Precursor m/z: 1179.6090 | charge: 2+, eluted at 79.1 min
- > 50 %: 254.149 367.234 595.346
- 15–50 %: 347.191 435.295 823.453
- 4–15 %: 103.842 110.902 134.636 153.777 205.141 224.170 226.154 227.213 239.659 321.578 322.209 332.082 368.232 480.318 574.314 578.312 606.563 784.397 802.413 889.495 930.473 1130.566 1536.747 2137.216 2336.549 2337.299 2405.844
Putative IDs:
  [+26.0157]-LNLLDLDYELAEQLDNIAEK, low
Neutral mass: 2357.203 Da
Explained peaks: 254.149 [b2], 367.234 [b3], 595.346 [b5], 347.191 [y3], 823.453 [b7], 1130.566 [y10], 480.318 [b4], 578.312 [b5-NH3], 574.314 [y5], 226.154 [a2]

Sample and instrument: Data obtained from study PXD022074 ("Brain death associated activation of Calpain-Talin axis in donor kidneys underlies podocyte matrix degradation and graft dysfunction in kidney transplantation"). The biological source of the sample is Homo sapiens. Conditions of this sample: run type: fraction series; material: kidney cortex biopsy, pooled; fraction: gel slice 04. The digesting enzyme was trypsin. Which instrument? Q Exactive HF.